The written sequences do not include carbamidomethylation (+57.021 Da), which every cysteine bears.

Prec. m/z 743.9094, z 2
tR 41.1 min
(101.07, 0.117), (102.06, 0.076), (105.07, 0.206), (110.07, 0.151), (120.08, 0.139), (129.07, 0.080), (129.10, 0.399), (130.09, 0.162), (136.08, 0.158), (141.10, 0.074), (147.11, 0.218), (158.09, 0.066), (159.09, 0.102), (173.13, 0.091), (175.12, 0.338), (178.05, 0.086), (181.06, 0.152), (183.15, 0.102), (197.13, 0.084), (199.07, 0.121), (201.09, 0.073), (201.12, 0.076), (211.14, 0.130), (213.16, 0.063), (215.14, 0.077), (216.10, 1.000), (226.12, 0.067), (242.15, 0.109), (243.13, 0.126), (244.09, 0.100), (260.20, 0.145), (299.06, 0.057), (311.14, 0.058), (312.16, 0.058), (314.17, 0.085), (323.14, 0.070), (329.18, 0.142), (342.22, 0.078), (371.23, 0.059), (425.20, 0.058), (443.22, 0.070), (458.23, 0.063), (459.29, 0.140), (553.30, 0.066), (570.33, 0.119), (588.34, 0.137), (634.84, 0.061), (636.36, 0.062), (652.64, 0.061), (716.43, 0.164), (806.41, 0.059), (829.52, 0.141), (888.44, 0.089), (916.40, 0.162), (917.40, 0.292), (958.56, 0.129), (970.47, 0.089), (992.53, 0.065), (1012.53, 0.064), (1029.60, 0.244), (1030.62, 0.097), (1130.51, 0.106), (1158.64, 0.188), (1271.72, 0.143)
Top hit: SQLEAEIKEAQLK (prob. 99%)
Calculated monoisotopic mass: 1485.8039 Da
Precursor mass error: +0.3 ppm
Explained intensity: 55%
Fragment ions:
m/z 147.11: y(1)
m/z 260.20: y(2)
m/z 459.29: y(4)
m/z 588.34: y(5)
m/z 716.43: y(6)
m/z 829.52: y(7)
m/z 958.56: y(8)
m/z 1029.60: y(9)
m/z 1158.64: y(10)
m/z 1271.72: y(11)
m/z 636.36: y(11)++
m/z 216.10: b(2)
m/z 329.18: b(3)
m/z 458.23: b(4)
m/z 129.10: y(1)-H2O
m/z 130.09: y(1)-NH3
m/z 371.23: y(3)-NH3
m/z 570.33: y(5)-H2O
m/z 199.07: b(2)-NH3
m/z 312.16: b(3)-NH3
m/z 201.09: internal EA
m/z 215.14: internal LE-CO
m/z 242.15: internal QL
m/z 243.13: internal LE
m/z 314.17: internal LEA
m/z 443.22: internal LEAE
m/z 101.07: imm. Q
m/z 102.06: imm. E

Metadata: The sample was sourced from Homo sapiens. Recorded for this sample: material: purified centrosomes; extract: centrosome fraction; method: nanoLC-MS/MS, Q Exactive. The protein sample was treated with trypsin for digestion. The peptide ions were fragmented by HCD.